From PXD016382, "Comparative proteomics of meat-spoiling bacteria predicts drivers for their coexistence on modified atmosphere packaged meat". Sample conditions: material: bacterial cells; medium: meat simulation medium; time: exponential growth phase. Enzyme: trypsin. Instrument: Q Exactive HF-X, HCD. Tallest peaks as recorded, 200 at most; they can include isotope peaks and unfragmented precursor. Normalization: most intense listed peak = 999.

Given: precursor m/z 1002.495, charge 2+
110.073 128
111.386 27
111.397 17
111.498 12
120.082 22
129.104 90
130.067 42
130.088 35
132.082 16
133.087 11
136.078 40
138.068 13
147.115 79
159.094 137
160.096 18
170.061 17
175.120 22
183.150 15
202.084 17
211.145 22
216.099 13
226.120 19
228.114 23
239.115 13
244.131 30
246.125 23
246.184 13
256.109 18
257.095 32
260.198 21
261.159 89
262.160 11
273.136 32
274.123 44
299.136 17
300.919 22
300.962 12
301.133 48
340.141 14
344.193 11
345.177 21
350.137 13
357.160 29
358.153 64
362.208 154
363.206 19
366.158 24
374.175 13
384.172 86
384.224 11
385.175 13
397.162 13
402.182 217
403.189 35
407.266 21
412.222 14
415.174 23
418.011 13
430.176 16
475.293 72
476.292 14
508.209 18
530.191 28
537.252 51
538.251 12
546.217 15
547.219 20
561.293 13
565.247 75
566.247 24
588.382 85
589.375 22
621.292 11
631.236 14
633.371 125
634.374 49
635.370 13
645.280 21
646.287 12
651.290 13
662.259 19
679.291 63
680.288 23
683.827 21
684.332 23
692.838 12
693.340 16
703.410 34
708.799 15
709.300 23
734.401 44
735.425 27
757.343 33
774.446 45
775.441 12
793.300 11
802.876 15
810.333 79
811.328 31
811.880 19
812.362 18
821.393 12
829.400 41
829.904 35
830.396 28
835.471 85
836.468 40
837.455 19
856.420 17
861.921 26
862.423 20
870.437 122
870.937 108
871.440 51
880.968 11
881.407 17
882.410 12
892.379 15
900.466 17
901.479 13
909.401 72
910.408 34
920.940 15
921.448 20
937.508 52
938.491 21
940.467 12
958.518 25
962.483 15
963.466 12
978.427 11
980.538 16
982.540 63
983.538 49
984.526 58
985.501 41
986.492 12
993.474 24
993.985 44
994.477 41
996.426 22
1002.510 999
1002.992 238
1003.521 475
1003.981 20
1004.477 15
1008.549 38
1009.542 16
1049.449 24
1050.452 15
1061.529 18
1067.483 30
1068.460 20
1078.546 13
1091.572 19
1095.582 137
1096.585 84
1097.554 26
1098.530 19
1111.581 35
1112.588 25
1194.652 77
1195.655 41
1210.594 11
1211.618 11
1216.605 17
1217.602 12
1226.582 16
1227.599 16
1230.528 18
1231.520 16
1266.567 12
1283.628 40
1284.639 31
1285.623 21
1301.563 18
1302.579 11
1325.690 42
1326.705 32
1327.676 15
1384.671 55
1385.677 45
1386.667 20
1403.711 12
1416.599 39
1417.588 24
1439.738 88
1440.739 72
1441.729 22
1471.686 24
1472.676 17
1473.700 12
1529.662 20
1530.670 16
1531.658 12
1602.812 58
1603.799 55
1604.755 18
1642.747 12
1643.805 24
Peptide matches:
* YTHYNMVSAYADLLTNK (secure, 99%)
PTMs: none | Share of listed intensity explained: 40% | Bond coverage: 15 of 16 | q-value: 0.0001 | Protein: dextransucrase (KIJ07_01180, A0ABS7V231) | Organism: Leuconostoc gelidum | Observed mass: 2002.975 Da
Ion assignments: 402.182 = b3, 362.208 = y3, 1095.582 = y10, 110.073 = imm. H, 870.437 = y15(2+), 870.937 = y15(2+) M+1, 129.104 = y1-H2O, 261.159 = y2, 1439.738 = y13, 384.172 = b3-H2O, 588.382 = y5, 1096.585 = y10 M+1, 147.115 = y1, 810.333 = b6, 1194.652 = y11, 565.247 = b4, 1440.739 = y13 M+1, 475.293 = y4, 909.401 = b7, 679.291 = b5, 1602.812 = y14, 937.508 = y8, 871.440 = y15(2+) M+2, 537.252 = a4, 301.133 = internal HY, 774.446 = y7, 993.985 = parent-NH3(2+), 1325.690 = y12, 1195.655 = y11 M+1, 136.078 = imm. Y, 1416.599 = b12, 1008.549 = y9, 403.189 = b3 M+1, 130.088 = y1-NH3, 910.408 = b7 M+1, 703.410 = y6, 273.136 = internal HY-CO, 1067.483 = b9, 244.131 = y2-NH3, 861.921 = y15-NH3(2+), 566.247 = b4 M+1, 993.474 = parent-H2O(2+), 415.174 = internal HYN, 709.300 = b12(2+) M+1, 996.426 = b8, 345.177 = y3-NH3, 862.423 = y15-NH3(2+) M+1, 662.259 = b5-NH3, 1230.528 = b10, 1301.563 = b11, 881.407 = a7, 892.379 = b7-NH3, 546.217 = internal HYNM, 708.799 = b12(2+), 216.099 = internal TN, 651.290 = b11(2+), 350.137 = internal YAD, 1078.546 = y10-NH3, 239.115 = internal TH, 385.175 = b3-H2O M+1, 882.410 = a7 M+1, 538.251 = a4 M+1, 344.193 = y3-H2O, 262.160 = y2 M+1, 793.300 = b6-NH3, 978.427 = b8-H2O